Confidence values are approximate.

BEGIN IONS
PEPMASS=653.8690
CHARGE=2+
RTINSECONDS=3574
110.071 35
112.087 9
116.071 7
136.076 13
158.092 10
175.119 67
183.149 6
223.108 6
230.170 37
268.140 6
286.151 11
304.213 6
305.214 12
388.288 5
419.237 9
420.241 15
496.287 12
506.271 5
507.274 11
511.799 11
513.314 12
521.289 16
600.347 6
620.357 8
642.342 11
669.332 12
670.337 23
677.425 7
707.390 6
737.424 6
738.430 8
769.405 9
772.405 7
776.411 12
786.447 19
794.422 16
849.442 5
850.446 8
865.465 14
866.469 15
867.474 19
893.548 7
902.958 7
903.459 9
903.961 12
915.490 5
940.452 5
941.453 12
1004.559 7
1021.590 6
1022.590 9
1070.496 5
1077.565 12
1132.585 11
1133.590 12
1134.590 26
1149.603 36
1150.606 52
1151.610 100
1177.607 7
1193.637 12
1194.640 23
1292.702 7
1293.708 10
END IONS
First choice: (tmtpro)-SEVSSPIQR - 99%
Modifications: a TMTpro tag on the N-terminus
Precursor mass error: +1.6 ppm
Explained intensity: 24%
Taxon: Homo sapiens
Marked peaks:
m/z 112.087: immonium R-NH3
m/z 158.092: y1-NH3
m/z 175.119: y1
m/z 286.151: y2-NH3
m/z 305.214: tag ion
m/z 496.287: y4-NH3
m/z 513.314: y4
m/z 521.289: b2
m/z 600.347: y5
m/z 620.357: b3
m/z 707.390: b4
m/z 776.411: b5-H2O
m/z 786.447: y7
m/z 794.422: b5
m/z 915.490: y8
m/z 1004.559: b7

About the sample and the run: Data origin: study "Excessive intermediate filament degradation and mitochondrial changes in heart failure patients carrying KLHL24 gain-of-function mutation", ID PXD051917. Sample source (organism): Homo sapiens. Digest: trypsin. Instrument: Orbitrap Exploris 480; fragmentation: HCD.